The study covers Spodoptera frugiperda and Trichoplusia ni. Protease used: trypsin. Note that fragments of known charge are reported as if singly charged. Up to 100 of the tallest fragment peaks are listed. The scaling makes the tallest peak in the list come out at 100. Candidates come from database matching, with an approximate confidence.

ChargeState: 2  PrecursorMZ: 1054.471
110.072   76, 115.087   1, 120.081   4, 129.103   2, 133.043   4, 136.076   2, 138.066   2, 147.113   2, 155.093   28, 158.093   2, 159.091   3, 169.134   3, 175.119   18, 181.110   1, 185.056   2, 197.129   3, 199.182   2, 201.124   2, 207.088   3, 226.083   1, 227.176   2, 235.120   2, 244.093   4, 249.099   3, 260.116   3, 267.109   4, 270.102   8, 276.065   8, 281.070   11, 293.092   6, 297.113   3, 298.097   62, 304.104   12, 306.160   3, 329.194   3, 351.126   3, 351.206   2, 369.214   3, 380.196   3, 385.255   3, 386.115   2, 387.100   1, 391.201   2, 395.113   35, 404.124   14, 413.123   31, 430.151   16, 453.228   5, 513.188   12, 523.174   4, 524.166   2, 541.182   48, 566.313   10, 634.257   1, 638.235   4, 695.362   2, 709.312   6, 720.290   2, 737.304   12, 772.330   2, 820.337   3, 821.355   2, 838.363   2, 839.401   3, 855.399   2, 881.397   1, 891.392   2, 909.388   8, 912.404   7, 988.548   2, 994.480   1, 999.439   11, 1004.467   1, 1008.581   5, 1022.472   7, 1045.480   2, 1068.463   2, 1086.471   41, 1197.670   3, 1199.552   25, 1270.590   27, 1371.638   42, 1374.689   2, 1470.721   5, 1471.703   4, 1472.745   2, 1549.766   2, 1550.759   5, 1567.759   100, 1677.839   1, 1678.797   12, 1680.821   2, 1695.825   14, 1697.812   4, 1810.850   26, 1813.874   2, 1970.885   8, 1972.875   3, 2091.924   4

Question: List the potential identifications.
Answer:
1. HC(+57.02)DQPVTAISSGC(+57.02)ELFMR, 99%

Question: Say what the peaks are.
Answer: 175.119 = y1, 306.160 = y2, 453.228 = y3, 566.313 = y4, 912.404 = y7, 999.439 = y8, 1086.471 = y9, 1199.552 = y10, 1270.590 = y11, 1371.638 = y12, 1470.721 = y13, 1567.759 = y14, 1695.825 = y15, 1810.850 = y16, 1970.885 = y17, 298.097 = b2, 413.123 = b3, 541.182 = b4, 638.235 = b5, 737.304 = b6, 909.388 = b8, 1022.472 = b9, 158.093 = y1-17, 1068.463 = y9-18, 1678.797 = y15-17, 839.401 = y15-18^2, 395.113 = b3-18, 523.174 = b4-18, 820.337 = b7-18, 1004.467 = b9-18, 270.102 = a2, 513.188 = a4, 709.312 = a6, 881.397 = a8, 994.480 = a9, 169.134 = internal PV-28, 197.129 = internal PV, 201.124 = internal VT, 244.093 = internal DQ, 276.065 = internal C(+57.02)D, 369.214 = internal PVTA, 404.124 = internal C(+57.02)DQ, 110.072 = H immonium, 120.081 = F immonium, 133.043 = C(cam) immonium, 821.355 = b7-18 iso1, 1471.703 = y13 iso1

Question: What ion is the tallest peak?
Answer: m/z 1567.759 represents y14, namely the last 14 residues (PVTAISSGCELFMR), charge 1+.

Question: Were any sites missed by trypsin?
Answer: None.

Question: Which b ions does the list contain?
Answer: b2, b3, b4, b5, b6, b8 and b9.